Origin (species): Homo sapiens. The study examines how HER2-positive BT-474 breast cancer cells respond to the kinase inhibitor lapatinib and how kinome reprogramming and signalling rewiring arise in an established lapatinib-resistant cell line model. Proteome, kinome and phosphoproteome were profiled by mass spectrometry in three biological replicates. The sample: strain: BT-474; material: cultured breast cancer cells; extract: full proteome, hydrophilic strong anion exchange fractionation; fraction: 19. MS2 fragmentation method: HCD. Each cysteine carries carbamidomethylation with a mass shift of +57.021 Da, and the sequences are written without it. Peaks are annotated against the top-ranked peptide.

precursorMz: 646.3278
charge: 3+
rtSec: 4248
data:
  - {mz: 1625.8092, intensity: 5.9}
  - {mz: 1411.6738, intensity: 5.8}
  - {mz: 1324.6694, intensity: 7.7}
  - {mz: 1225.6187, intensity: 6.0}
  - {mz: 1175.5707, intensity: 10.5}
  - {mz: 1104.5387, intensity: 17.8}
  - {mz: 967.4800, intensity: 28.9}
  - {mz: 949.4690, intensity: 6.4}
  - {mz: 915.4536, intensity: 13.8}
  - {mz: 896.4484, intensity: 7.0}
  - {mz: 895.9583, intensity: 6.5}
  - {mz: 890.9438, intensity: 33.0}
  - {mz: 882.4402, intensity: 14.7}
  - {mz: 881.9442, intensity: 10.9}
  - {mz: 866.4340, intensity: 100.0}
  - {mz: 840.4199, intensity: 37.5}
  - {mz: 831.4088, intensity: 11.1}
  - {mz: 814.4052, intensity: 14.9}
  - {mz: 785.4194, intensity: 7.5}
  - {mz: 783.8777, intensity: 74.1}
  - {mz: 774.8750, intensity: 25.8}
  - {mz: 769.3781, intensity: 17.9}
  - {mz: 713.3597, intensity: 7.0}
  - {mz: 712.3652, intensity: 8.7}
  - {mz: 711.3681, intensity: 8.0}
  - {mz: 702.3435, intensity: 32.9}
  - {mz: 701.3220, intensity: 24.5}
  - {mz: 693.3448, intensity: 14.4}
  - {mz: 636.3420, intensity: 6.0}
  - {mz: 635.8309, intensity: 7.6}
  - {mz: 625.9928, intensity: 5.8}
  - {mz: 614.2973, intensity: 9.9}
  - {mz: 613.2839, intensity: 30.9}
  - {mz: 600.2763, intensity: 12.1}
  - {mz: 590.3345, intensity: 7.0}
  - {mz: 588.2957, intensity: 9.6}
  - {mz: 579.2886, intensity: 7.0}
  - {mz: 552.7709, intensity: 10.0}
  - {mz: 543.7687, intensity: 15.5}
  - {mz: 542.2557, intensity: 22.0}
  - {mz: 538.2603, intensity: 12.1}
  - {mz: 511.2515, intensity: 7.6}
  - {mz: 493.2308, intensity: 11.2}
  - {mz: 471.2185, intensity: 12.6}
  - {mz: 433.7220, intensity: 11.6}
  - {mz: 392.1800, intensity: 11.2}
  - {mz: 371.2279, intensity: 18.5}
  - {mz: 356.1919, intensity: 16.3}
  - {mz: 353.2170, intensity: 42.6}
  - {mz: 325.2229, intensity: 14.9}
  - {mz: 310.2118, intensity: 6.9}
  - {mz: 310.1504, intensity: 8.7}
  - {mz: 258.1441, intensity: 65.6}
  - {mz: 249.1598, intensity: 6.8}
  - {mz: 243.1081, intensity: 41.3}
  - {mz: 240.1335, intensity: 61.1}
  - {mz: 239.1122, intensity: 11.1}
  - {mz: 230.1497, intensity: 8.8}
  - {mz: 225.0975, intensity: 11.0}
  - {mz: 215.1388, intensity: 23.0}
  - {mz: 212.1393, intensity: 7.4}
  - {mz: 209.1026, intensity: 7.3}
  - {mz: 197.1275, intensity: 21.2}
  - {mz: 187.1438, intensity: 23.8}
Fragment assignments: 243.1081 is y2, 356.1919 is y3, 471.2185 is y4, 542.2557 is y5, 712.3652 is y7, 769.3781 is y8, 866.4340 is y9, 433.7220 is y9²⁺, 967.4800 is y10, 1104.5387 is y11, 552.7709 is y11²⁺, 1175.5707 is y12, 588.2957 is y12²⁺, 702.3435 is y14²⁺, 783.8777 is y15²⁺, 840.4199 is y16²⁺, 890.9438 is y17²⁺, 258.1441 is b2, 371.2279 is b3, 1225.6187 is b11, 225.0975 is y2-H2O, 949.4690 is y10-H2O, 543.7687 is y11-H2O²⁺, 579.2886 is y12-H2O²⁺, 635.8309 is y13-H2O²⁺, 693.3448 is y14-H2O²⁺, 774.8750 is y15-H2O²⁺, 831.4088 is y16-H2O²⁺, 881.9442 is y17-H2O²⁺, 240.1335 is b2-H2O, 353.2170 is b3-H2O, 230.1497 is a2, 187.1438 is int. TL-CO, 197.1275 is int. TL-H2O, 209.1026 is int. AH, 215.1388 is int. TL, 239.1122 is int. HT, 310.1504 is int. AHT, 392.1800 is int. LYD, 493.2308 is int. TLYD, 511.2515 is int. PGVAAD, 882.4402 is y17-H2O²⁺+i
Plausible peptides:
#1 [Carbamyl]-LTLYDIAHTPGVAADLSH (99%)
Precursor mass error: -3.9 ppm
Matched intensity: 80%
Cleavages seen: 14 of 17
Protein match: Malate dehydrogenase, mitochondrial (MDH2, P40926)
Species: Homo sapiens